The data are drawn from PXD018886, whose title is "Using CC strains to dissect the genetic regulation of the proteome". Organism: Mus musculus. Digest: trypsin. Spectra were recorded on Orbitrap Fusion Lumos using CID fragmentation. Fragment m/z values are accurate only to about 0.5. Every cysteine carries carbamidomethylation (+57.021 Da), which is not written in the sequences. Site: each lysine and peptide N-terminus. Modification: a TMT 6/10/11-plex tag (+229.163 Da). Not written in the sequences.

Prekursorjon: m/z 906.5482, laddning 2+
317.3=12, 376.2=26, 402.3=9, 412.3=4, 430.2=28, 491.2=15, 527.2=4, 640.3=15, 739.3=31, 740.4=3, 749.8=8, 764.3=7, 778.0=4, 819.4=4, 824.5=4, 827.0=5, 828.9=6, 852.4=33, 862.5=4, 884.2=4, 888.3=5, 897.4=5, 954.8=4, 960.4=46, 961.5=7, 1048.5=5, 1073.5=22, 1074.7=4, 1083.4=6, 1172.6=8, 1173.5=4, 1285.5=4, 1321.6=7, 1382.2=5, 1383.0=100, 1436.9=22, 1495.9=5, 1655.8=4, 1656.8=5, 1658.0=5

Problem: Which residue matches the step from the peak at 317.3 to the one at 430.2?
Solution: Gap: 112.9 | Match: leucine or isoleucine (L/I) | Residue mass: 113.1

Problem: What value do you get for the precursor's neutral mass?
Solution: Result 1811.082 Da; calc: (m/z − 1.00728) × 2.

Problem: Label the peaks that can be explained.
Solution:
y1 +K	376.2
y2 +D	491.2
y5 +SAD	764.3
y7 +PV	960.4
y8 +L	1073.5
y9 +V	1172.6
y11 +PI	1383.0
y12 +I	1495.9
b1 +S	317.3
b2 +I	430.2
b3 +P	527.2
b4 +I	640.3
b5 +V	739.3
b6 +L	852.4
b8 +PV	1048.5
b11 +SAD	1321.6
b2-18	412.3
a2	402.3
a6	824.5
precursor-18^2	897.4
b5 iso1	740.4
y7 iso1	961.5
y8 iso1	1074.7
y9 iso1	1173.5

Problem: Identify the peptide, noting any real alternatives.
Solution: SIPIVLPVSADDK, probability 99%

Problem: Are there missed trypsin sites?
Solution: None present.

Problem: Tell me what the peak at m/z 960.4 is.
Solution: For m/z 960.4, the assignment is y7: the last 7 residues (PVSADDK), charge 1+.